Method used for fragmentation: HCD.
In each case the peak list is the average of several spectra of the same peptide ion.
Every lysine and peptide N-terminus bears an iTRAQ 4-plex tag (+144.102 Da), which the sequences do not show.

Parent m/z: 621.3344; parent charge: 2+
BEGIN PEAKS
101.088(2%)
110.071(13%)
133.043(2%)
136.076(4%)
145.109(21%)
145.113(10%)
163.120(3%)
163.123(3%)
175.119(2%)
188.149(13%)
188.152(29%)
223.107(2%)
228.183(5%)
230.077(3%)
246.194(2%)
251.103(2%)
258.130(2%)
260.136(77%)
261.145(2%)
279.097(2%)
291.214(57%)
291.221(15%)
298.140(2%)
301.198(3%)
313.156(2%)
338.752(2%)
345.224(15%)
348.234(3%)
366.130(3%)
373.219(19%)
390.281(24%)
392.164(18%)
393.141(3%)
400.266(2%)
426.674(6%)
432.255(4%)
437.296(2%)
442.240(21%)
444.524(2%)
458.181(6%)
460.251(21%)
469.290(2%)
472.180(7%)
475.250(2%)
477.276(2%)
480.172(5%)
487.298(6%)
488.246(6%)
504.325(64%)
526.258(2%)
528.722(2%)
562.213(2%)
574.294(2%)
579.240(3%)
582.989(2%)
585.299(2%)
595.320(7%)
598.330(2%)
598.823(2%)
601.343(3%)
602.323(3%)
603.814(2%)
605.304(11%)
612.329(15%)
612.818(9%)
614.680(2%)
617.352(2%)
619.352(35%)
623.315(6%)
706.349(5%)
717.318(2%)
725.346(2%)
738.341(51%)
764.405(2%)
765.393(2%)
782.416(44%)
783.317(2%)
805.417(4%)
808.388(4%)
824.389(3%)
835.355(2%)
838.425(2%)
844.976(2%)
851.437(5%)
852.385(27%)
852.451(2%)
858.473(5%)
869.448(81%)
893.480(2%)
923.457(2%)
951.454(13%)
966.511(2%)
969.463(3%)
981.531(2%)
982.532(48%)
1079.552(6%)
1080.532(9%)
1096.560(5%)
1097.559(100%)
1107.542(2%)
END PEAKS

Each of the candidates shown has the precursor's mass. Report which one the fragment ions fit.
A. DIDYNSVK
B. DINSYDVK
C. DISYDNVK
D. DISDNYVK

C, peptide DISYDNVK. Tally of matched b and y ions: 9 for A, 9 for B, 14 for C and 10 for D.

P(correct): 99%
Marked peaks: 136.076 [Imm-Y], 145.109 [cleaved tag], 223.107 [internal-SY-CO], 230.077 [internal-DN], 251.103 [internal-SY], 260.136 [b1], 279.097 [internal-YD], 291.214 [y1], 345.224 [a2], 366.130 [internal-SYD], 373.219 [b2], 390.281 [y2], 393.141 [internal-YDN], 432.255 [a3], 442.240 [b3-H2O], 460.251 [b3], 480.172 [internal-SYDN], 487.298 [y3-NH3], 504.325 [y3], 595.320 [a4], 601.343 [y4-H2O], 602.323 [y4-NH3], 605.304 [b4-H2O], 612.329 [precursor-H2O(2+)], 612.818 [precursor-NH3(2+)], 619.352 [y4], 623.315 [b4], 738.341 [b5], 764.405 [y5-H2O], 765.393 [y5-NH3], 782.416 [y5], 824.389 [a6], 835.355 [b6-NH3], 851.437 [y6-H2O], 852.385 [b6], 852.451 [y6-H2O iso1], 869.448 [y6], 923.457 [a7], 951.454 [b7], 982.532 [y7]